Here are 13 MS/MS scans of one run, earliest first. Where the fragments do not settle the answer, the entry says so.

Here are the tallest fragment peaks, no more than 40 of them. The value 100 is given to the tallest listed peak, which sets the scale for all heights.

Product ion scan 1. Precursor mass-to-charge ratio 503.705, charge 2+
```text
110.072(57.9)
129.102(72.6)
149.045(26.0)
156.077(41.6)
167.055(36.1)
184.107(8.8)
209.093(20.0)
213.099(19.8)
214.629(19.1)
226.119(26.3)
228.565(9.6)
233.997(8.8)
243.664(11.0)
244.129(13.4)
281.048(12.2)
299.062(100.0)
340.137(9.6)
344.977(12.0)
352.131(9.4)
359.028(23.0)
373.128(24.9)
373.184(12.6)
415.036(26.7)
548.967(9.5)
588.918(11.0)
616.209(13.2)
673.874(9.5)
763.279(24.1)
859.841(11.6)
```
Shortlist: unidentified

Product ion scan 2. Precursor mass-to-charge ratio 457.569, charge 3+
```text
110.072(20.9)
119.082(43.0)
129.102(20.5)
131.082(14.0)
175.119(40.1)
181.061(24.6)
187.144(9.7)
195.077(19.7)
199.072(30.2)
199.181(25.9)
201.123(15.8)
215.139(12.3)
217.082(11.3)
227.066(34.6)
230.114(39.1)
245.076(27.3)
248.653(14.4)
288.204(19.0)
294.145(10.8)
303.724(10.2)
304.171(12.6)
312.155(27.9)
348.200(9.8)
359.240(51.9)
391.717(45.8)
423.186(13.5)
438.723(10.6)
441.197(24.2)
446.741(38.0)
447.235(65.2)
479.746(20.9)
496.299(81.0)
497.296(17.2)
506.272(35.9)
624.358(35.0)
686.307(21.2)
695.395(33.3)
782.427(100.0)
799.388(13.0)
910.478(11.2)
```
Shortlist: unknown

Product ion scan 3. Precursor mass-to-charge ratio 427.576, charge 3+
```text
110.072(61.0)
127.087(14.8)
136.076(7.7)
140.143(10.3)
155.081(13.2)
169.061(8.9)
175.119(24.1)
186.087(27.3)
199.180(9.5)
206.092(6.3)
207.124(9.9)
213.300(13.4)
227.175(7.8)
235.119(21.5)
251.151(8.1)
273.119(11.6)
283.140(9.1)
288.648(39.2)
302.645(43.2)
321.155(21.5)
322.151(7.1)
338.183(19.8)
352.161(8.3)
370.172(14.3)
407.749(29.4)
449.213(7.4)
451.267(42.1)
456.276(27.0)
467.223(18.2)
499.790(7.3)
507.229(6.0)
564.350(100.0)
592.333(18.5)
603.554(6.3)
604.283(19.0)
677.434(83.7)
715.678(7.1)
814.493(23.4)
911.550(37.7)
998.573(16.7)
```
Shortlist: no confident match

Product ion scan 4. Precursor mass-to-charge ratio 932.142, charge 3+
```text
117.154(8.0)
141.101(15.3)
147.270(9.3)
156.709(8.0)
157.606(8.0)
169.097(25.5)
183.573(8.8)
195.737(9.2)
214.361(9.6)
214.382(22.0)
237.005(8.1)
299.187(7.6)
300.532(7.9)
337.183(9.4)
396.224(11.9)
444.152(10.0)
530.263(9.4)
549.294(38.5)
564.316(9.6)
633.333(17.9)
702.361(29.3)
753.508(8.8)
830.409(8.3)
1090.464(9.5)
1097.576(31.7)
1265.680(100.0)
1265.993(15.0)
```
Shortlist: none found

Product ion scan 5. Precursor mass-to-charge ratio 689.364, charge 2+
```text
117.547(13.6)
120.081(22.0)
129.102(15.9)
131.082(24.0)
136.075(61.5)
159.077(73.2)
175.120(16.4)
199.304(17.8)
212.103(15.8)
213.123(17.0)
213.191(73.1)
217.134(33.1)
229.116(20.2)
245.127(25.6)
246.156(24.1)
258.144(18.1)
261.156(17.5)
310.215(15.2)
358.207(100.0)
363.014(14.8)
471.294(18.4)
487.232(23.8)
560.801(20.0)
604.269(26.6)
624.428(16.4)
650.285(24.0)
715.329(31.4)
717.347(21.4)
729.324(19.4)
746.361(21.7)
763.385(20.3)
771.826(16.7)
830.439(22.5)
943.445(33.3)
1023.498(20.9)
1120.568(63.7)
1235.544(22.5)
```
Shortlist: {"SAVPFNQYLPNK": 0.80}
Ion assignments: imm F 120.08, y1-H2O 129.10, a2 131.08, imm Y 136.08, b2 159.08, int(PN) 212.10, int(PF-CO) 217.13, int(PF) 245.13, b3 258.14, y2 261.16, y3 358.21, y4 471.29, int(PFNQ) 487.23, y9^2 560.80, y9 1120.57

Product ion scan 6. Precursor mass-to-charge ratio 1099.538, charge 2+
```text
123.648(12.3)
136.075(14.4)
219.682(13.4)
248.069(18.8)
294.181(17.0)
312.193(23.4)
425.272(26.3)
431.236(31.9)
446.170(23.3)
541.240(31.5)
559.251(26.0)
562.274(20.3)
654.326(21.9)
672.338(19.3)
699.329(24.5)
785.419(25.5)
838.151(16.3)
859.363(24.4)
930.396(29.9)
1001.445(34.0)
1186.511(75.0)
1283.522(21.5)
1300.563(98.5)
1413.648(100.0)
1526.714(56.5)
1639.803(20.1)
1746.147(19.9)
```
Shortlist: {"C(cam)SPTLLLLNGQAAC(cam)HMAQGR": 0.99}
Protein match: Coatomer subunit epsilon (COPE, O14579)
Ion assignments: b2 248.07, int(PTL-H2O) 294.18, int(PTL) 312.19, int(PTLL) 425.27, y4 431.24, b4 446.17, b5-H2O 541.24, b5 559.25, y5 562.27, b6-H2O 654.33, b6 672.34, y6 699.33, b7 785.42, y7 859.36, y8 930.40, y9 1001.45, y11 1186.51, y12-NH3 1283.52, y12 1300.56, y13 1413.65, y14 1526.71, y15 1639.80

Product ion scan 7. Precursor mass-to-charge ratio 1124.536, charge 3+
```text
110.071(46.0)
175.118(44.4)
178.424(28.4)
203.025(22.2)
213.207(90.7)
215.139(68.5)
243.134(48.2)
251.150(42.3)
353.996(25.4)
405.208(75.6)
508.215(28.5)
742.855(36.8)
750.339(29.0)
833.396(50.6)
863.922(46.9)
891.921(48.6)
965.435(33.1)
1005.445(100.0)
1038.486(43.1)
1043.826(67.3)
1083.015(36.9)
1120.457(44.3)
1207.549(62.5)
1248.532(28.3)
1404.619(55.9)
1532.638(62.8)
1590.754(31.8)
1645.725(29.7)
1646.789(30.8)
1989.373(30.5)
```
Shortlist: {"LEPSEGHSQELPWVHLQGVQDGDLEADTER": 0.90}
Protein match: Pericentrin (PCNT, O95613)
Ion assignments: imm H 110.07, y1 175.12, a2 215.14, b2 243.13, int(HL) 251.15, y3 405.21, int(PSEGH) 508.22, b7 750.34, y7 833.40, b15^2 863.92, y16^2 891.92, b9 965.44, y9 1005.45, y28^3 1043.83, y19^2 1083.02, y10 1120.46, b11 1207.55, y11 1248.53, y13 1404.62

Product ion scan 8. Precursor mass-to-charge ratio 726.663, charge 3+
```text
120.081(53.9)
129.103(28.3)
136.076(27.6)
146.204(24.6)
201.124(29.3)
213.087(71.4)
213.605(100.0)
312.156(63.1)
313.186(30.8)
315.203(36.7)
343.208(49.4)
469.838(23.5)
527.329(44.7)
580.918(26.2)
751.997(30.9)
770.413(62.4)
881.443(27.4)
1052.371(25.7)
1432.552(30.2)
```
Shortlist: {"MDTDLETMDLDQGGEALAPR": 0.60}
Ion assignments: y3 343.21, y5 527.33, y8 770.41, y9-NH3 881.44, b9 1052.37

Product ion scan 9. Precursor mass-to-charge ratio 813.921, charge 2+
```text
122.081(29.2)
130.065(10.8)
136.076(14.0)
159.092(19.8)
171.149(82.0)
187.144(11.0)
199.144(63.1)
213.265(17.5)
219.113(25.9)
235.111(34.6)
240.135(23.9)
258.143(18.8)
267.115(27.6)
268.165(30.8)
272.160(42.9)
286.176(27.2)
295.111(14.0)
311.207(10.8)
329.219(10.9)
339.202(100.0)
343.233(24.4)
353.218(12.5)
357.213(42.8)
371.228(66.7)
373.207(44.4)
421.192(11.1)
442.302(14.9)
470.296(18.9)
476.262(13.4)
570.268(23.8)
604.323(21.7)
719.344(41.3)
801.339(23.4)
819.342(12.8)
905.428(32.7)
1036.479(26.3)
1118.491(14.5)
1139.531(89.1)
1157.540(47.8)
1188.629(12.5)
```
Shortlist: none found

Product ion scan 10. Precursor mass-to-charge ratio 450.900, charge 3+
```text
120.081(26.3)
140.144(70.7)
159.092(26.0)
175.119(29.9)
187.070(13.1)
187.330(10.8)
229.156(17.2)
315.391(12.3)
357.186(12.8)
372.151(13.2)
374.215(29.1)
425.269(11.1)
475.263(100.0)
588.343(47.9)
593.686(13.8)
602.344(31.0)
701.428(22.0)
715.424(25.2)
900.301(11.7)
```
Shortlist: {"ADNAFMLLTQAR": 0.99}
Ion assignments: imm F 120.08, y1 175.12, b2 187.07, y3-NH3 357.19, b4 372.15, y3 374.22, y4 475.26, y5 588.34, y6 701.43

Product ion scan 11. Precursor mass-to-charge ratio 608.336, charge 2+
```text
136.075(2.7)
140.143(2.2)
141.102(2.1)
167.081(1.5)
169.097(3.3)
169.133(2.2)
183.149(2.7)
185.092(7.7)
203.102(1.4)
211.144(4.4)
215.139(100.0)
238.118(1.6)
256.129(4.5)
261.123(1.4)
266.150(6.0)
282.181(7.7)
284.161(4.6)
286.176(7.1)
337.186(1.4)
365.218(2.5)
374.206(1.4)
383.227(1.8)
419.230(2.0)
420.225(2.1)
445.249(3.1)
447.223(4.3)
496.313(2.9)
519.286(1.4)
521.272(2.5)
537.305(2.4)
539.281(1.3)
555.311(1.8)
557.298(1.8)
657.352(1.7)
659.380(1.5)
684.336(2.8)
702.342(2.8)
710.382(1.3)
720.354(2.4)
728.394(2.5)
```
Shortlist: unidentified

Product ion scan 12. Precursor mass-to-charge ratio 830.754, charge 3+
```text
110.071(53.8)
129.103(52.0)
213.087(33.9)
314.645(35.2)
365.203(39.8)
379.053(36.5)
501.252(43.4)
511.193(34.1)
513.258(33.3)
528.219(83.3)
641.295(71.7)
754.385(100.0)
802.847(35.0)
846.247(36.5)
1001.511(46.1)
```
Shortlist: {"NFEHLIPDAPELIHDFLVNEK": 0.60}
Ion assignments: imm H 110.07, y1-H2O 129.10, int(PD) 213.09, y8^2 501.25, b4-NH3 511.19, b4 528.22, b5 641.30, b6 754.39, y8 1001.51

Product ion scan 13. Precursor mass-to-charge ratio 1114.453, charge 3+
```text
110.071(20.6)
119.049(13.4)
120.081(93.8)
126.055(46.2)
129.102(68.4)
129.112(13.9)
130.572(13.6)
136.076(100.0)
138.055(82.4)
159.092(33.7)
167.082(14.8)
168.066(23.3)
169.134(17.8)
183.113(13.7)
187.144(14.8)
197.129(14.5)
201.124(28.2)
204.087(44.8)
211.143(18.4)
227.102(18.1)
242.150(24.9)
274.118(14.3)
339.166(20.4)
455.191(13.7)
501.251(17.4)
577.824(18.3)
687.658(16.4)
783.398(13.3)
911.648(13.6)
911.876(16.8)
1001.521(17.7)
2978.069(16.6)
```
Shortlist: no reliable match

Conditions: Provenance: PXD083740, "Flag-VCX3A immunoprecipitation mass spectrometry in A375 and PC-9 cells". Origin (species): Homo sapiens. Sample conditions: material: nuclear extract; genotype: doxycycline-inducible 3xFlag-VCX3A; extract: anti-Flag immunoprecipitate. Enzyme used for proteolysis: trypsin. These are HCD spectra acquired on Q Exactive HF.